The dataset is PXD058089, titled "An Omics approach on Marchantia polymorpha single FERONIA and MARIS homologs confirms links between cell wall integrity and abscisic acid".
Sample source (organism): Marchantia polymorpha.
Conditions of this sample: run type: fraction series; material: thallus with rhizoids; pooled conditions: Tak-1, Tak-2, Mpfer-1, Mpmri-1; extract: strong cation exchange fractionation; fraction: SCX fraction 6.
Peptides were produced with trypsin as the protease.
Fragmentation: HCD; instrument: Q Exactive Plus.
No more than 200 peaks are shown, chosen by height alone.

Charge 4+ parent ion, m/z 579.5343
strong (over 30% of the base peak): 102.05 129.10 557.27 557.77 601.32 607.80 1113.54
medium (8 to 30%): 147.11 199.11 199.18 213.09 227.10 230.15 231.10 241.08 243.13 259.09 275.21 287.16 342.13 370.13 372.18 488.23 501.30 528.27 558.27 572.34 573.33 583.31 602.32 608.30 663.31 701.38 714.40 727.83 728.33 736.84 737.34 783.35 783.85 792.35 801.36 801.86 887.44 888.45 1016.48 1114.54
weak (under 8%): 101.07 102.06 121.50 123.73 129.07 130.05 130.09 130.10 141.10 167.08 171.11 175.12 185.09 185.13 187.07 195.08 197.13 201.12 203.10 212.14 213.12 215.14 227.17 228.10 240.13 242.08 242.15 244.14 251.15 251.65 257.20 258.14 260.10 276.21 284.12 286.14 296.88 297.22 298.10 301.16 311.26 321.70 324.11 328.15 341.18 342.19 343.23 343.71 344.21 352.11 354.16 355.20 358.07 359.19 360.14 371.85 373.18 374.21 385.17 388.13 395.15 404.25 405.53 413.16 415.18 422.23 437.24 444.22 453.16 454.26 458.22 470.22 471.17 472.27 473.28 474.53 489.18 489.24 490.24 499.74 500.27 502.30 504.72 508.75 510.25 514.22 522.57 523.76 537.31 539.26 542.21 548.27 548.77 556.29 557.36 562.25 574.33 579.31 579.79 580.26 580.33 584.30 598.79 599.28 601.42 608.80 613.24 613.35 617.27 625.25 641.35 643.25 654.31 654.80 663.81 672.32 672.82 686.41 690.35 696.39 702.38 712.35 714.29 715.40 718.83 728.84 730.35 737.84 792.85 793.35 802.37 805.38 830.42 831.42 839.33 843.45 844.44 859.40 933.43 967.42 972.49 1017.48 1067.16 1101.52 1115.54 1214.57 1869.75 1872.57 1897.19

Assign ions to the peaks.
147.11 [y1+], 275.21 [y2+], 404.25 [y3+], 501.30 [y4+], 251.15 [y4++], 572.34 [y5+], 701.38 [y6+], 830.42 [y7+], 887.44 [y8+], 444.22 [y8++], 1016.48 [y9+], 508.75 [y9++], 1113.54 [y10+], 557.27 [y10++], 371.85 [y10+++], 607.80 [y11++], 405.53 [y11+++], 672.32 [y12++], 736.84 [y13++], 801.36 [y14++], 230.15 [b2+], 359.19 [b3+], 488.23 [b4+], 601.32 [b5+], 714.40 [b6+], 843.45 [b7+], 422.23 [b7++], 972.49 [b8+], 1101.52 [b9+], 129.10 [y1-H2O+], 130.09 [y1-NH3+], 257.20 [y2-H2O+], 242.15 [y4-H2O++], 342.19 [y6-H2O++], 499.74 [y9-H2O++], 548.27 [y10-H2O++], 598.79 [y11-H2O++], 599.28 [y11-NH3++], 663.31 [y12-H2O++], 727.83 [y13-H2O++], 792.35 [y14-H2O++], 212.14 [b2-H2O+], 213.12 [b2-NH3+], 341.18 [b3-H2O+], 470.22 [b4-H2O+], 583.31 [b5-H2O+], 696.39 [b6-H2O+], 686.41 [a6+], 171.11 [internal TP-CO], 187.07 [internal EG], 199.11 [internal TP], 199.18 [internal II-CO], 203.10 [internal ET-CO], 213.09 [internal ET-H2O], 215.14 [internal EI-CO], 227.10 [internal PE], 227.17 [internal II], 231.10 [internal ET], 240.13 [internal KE-H2O], 241.08 [internal EE-H2O], 243.13 [internal EI], 258.14 [internal KE], 259.09 [internal EE], 284.12 [internal PEG], 328.15 [internal ETP], 342.13 [internal EET-H2O], 354.16 [internal EEI-H2O], 355.20 [internal PEK], 360.14 [internal EET], 370.13 [internal EEE-H2O], 372.18 [internal EEI], 385.17 [internal TPEG], 388.13 [internal EEE], 413.16 [internal PEGE], 500.27 [internal KEEI], 542.21 [internal PEGEE], 613.24 [internal PEGEEA], 102.05 [imm E], 130.10 [y1-H2O+ isotope], 228.10 [internal PE isotope], 242.08 [internal EE-H2O isotope], 244.14 [internal EI isotope], 251.65 [y4++ isotope], 260.10 [internal EE isotope], 276.21 [y2+ isotope], 373.18 [internal EEI isotope], 489.24 [b4+ isotope], 502.30 [y4+ isotope], 548.77 [y10-H2O++ isotope], 557.77 [y10++ isotope], 558.27 [y10++ 2nd isotope], 602.32 [b5+ isotope], 608.30 [y11++ isotope], 608.80 [y11++ 2nd isotope], 663.81 [y12-H2O++ isotope], 672.82 [y12++ isotope], 702.38 [y6+ isotope], 715.40 [b6+ isotope], 728.33 [y13-H2O++ isotope], 728.84 [y13-H2O++ 2nd isotope], 737.34 [y13++ isotope], 737.84 [y13++ 2nd isotope], 792.85 [y14-H2O++ isotope], 793.35 [y14-H2O++ 2nd isotope], 801.86 [y14++ isotope], 802.37 [y14++ 2nd isotope], 831.42 [y7+ isotope], 888.45 [y8+ isotope], 1114.54 [y10+ isotope], 1115.54 [y10+ 2nd isotope]

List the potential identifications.
TKEEIIEEETPEGEEAPEKK
Match confidence: 0.99

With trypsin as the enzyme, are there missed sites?
Missed cleavages: 2; C-terminal to K2 and K19.